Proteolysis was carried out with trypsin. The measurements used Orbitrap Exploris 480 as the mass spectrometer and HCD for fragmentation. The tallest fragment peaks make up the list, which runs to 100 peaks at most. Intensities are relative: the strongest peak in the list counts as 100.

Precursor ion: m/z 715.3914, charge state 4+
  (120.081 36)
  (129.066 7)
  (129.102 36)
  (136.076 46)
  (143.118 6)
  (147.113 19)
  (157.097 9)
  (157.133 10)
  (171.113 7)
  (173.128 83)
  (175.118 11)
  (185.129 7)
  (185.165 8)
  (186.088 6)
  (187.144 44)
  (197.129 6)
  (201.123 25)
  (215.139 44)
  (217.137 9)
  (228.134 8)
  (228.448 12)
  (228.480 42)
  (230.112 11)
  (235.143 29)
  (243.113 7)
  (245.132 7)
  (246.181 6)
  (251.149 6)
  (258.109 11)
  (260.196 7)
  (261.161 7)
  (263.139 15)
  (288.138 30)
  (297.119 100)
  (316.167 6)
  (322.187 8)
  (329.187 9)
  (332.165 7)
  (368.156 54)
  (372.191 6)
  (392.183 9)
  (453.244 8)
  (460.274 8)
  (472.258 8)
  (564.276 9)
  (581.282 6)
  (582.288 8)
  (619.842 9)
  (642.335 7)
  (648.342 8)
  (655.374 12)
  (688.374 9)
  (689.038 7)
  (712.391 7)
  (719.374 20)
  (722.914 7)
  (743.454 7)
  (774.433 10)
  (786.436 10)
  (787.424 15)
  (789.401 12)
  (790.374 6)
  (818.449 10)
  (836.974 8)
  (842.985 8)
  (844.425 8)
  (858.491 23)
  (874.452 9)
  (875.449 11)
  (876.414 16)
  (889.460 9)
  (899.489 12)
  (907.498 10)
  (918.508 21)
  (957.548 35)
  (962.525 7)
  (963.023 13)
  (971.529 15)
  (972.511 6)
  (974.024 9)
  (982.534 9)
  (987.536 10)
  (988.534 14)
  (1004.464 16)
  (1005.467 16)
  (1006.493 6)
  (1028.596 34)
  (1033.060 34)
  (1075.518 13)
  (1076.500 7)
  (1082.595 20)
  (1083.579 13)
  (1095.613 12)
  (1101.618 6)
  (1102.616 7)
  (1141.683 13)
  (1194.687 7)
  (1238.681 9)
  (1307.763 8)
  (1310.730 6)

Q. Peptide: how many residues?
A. 25 residues long.

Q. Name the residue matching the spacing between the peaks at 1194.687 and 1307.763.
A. The spacing of 113.076 matches leucine or isoleucine (L/I), whose residue mass is 113.084.

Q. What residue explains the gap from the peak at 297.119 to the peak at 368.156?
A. Observed 71.037, residue mass 71.037, matched to alanine (A).

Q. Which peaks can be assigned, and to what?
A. 297.119 b3, 368.156 b4, 136.076 Y immonium, 129.102 y1-H2O, 1033.060 y17(2+), 918.508 y15(2+), 1082.595 y18(2+), 147.113 y1, 1095.613 y9, 774.433 y6, 392.183 int YDI, 982.534 y16(2+), 974.024 y16-NH3(2+), 564.276 b6-H2O, 1307.763 y11, 582.288 b6, 836.974 y14(2+), 322.187 int HAI, 1194.687 y10, 722.914 y12(2+), 689.038 y17(3+)

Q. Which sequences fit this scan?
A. (-17.03)-QGQAITLVTQYDIHLVHAIEEQIKK (0.99)

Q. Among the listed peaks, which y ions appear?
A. y1, y6, y9, y10, y11, y12, y14, y15, y16, y17 and y18.

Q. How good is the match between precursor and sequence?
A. That is an error of +0.9 ppm, since the calculated m/z is 715.3907.